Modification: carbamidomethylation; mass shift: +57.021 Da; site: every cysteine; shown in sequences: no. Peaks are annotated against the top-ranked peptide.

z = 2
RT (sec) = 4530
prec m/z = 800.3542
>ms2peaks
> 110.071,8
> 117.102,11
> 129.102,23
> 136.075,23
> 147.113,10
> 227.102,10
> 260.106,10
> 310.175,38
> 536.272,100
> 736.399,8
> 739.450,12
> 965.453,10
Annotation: [(147.113, "y1"), (310.175, "y2"), (536.272, "y4"), (965.453, "y8"), (260.106, "b2"), (129.102, "y1-H2O"), (227.102, "PE internal"), (136.075, "immonium Y")]
Match: VCM[Oxidation]DLNDTVPEYK - firm
Precursor error: -1.1 ppm
Intensity explained: 85%
Measured neutral mass: 1598.694 Da

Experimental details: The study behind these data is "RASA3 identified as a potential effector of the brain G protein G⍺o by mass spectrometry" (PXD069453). Organism(s): Mus musculus. Recorded for this sample: material: whole brain lysate immunoprecipitate; treatment: control IgG IP; extract: gel plug in-gel tryptic digest. The peptides come from proteins digested with trypsin. Mass spectrometer: Q Exactive Plus.